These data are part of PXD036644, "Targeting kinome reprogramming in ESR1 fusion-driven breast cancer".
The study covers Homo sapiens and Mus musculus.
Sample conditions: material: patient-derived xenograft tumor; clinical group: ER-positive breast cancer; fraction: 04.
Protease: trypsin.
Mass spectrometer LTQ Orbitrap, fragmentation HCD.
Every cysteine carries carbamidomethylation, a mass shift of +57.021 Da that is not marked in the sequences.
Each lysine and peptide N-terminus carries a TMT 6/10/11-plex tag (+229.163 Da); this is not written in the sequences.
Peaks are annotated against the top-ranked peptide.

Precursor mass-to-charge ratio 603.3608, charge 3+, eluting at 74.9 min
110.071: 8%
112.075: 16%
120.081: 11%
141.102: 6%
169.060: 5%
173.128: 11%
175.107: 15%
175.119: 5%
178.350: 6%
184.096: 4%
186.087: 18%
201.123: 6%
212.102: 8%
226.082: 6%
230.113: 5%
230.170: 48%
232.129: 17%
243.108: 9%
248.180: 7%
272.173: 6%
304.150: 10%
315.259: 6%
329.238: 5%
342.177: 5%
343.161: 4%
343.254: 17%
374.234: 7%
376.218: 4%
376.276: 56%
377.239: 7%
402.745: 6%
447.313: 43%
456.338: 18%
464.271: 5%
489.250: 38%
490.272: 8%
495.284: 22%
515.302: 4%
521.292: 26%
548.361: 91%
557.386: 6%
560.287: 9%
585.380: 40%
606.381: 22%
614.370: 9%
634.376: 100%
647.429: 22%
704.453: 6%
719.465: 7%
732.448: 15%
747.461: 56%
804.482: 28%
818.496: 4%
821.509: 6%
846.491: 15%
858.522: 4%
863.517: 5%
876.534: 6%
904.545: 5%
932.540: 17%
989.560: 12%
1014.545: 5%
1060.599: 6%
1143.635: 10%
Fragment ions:
ion	m/z
y1	376.276
y2	447.313
y3	548.361
y4	647.429
y7	876.534
b1	377.239
b2	464.271
b3	521.292
b4	634.376
b5	747.461
b6	804.482
b7	932.540
b8	989.560
b9	1060.599
y7-H2O	858.522
b10-H2O	1143.635
a4	606.381
a5	719.465
a7	904.545
internal-TV-CO	173.128
internal-GQ	186.087
internal-TV	201.123
internal-GAT-H2O	212.102
internal-GAT	230.113
internal-GQG	243.108
immonium F	120.081
intact tag	230.170
Top hit: FSGLLGQGATVTAK (very strong, 99%)
Elemental formula: C76[13C]8H140N18[15N]2O23
Precursor mass error: -0.2 ppm
Cleavages seen: 13 of 13
Residues whose order the peaks leave open: none